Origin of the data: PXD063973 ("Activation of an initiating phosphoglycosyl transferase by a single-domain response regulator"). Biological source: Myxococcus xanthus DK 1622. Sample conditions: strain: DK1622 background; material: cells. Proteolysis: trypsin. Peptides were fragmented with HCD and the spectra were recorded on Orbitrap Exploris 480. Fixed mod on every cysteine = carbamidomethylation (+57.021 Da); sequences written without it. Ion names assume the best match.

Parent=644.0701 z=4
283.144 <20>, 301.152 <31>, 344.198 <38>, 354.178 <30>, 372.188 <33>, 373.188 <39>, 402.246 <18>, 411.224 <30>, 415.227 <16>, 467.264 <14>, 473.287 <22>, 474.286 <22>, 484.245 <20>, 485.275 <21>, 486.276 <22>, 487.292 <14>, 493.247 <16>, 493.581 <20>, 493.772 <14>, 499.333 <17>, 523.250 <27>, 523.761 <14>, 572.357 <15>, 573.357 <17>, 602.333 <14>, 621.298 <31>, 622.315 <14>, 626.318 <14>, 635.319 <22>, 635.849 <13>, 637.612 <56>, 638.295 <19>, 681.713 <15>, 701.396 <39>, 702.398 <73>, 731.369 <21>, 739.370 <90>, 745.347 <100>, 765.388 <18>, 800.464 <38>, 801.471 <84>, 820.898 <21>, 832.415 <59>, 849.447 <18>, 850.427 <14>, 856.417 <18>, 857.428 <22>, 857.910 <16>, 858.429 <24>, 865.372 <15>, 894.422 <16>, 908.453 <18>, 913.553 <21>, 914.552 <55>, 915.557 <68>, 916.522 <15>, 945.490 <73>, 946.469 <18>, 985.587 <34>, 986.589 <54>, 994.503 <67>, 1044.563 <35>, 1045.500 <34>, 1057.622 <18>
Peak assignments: 621.298 y5, 994.503 y8 +PIY, 626.318 y10 2+ +EK, 739.370 y12 2+ +PE, 493.247 y12 3+, 820.898 y13 2+ +Y, 856.417 y14 2+ +A, 745.347 b8-H2O, 493.581 y12 3+ iso1
ID: TGASLMTTVAYPEEKPIYPEGYR
Confidence: 90%
Other contenders: -
Chemical formula: C116H177N27O37S; Monoisotopic mass: 2572.2519 Da; Precursor mass error: -0.3 ppm; Share of listed intensity explained: 20%; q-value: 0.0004; From protein: NADH-quinone oxidoreductase subunit I (nuoI, Q1D8T0); Protein positions: 51-73; Observed mass: 2572.251 Da; Residues the ladder does not order: T1-V9, P12-E13, E14-K15, P16-Y18, P19-R23
Probable co-eluting peptide: SAAAALVEVAVQR, charge 2, m/z 642.87; its peaks: 301.152 b4, 372.188 b5, 402.246 y3, 701.396 y6, 800.464 y7